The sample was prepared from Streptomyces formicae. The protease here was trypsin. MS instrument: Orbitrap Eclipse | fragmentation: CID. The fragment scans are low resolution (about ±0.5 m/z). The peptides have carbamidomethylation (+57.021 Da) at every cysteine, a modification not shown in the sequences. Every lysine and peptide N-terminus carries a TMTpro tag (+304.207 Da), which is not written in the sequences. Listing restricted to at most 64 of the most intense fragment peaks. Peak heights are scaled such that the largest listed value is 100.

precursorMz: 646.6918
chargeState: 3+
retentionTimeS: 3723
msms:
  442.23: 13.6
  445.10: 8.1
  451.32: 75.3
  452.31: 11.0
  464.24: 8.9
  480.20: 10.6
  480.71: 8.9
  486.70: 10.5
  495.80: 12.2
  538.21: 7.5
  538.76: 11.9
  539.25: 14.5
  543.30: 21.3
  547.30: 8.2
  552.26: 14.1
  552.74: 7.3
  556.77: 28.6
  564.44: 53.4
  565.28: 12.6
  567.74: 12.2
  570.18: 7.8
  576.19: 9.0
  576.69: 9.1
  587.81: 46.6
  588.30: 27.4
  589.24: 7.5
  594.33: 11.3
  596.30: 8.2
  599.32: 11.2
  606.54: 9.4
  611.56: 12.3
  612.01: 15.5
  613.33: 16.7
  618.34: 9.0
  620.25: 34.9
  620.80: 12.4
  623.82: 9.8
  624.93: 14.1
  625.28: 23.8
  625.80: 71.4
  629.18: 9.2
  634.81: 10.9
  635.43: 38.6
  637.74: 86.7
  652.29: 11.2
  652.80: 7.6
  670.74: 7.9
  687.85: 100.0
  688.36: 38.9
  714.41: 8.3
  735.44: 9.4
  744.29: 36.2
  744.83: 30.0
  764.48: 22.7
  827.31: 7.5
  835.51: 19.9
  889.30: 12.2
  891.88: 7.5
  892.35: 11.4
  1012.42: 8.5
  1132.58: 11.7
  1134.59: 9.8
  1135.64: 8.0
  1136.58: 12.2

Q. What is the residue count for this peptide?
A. Residue count: 12.

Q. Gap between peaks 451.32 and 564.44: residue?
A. The residue mass of leucine or isoleucine (L/I) is 113.08, which matches the gap of 113.12.

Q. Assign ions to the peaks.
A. 687.85 = b10++, 451.32 = y1, 564.44 = y2, 587.81 = b8++, 635.43 = y3, 744.29 = b11++, 764.48 = y4, 543.30 = b7-H2O++, 835.51 = y5, 442.23 = b1, 565.28 = y2 13C, 495.80 = b6++, 599.32 = y8++, 652.29 = b9++, 452.31 = y1 13C, 714.41 = a4, 570.18 = b2, 552.74 = b7++

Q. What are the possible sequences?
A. HQDGM[Oxidation]TLAEALK
P(correct): 99%